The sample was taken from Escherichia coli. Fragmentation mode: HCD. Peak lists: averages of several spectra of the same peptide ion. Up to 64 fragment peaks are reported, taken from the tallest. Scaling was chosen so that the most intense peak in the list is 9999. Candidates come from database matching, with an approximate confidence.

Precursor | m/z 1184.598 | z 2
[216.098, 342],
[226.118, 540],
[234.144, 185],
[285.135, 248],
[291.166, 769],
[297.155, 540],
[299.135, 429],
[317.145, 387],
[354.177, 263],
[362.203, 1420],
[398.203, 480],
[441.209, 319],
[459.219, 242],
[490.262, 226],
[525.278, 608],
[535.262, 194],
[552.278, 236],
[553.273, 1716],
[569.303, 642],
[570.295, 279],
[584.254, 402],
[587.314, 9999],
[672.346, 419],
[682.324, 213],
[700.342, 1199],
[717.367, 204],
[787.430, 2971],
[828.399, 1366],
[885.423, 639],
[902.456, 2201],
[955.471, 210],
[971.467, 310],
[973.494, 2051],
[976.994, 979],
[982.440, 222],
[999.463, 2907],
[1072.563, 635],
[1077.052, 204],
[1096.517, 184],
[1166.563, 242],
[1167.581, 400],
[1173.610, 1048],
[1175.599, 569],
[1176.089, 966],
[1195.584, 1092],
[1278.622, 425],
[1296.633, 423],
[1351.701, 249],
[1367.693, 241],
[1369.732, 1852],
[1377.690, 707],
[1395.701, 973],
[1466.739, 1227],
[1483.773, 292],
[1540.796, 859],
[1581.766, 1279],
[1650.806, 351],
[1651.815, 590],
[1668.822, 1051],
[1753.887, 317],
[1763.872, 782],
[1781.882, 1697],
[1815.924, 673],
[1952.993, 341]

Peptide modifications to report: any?
Yes, the following: deamidation on N15.

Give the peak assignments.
{"y6": 587.314, "y8": 787.430, "b9": 999.463, "y9": 902.456, "y10": 973.494, "y14": 1369.732, "b5": 553.273, "b17": 1781.882, "y4": 362.203, "b7": 828.399, "b15": 1581.766, "b14": 1466.739, "b6": 700.342, "b11": 1195.584, "y12": 1173.610, "y19++": 976.994, "b13": 1395.701, "prec-NH3++": 1176.089, "y16": 1540.796, "b17-H2O": 1763.872, "y3": 291.166, "b13-H2O": 1377.690, "y18": 1815.924, "y6-H2O": 569.303, "b8": 885.423, "y11": 1072.563, "a5": 525.278, "prec-H2O++": 1175.599, "int. PQ": 226.118, "int. PQA": 297.155, "b4-H2O": 398.203, "b3-H2O": 299.135, "b12-H2O": 1278.622, "b12": 1296.633, "a6": 672.346, "a11": 1167.581, "b3": 317.145, "b2": 216.098, "y19": 1952.993, "int. PQAGS": 441.209, "a17": 1753.887, "a9": 971.467, "y15": 1483.773, "int. PQAG": 354.177, "int. HF": 285.135, "a13": 1367.693, "y5": 490.262, "b9-NH3": 982.440, "b6-H2O": 682.324, "y21++": 1077.052, "b5-H2O": 535.262, "y2": 234.144, "b10": 1096.517}

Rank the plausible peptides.
SQTVHFQGNPVTVAN[+0.9840]SIPQAGSK
Probability: 99%
Runners-up: nothing close

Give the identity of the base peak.
m/z 587.314 is assigned as y6, that is, the last 6 residues (PQAGSK), charge 1+.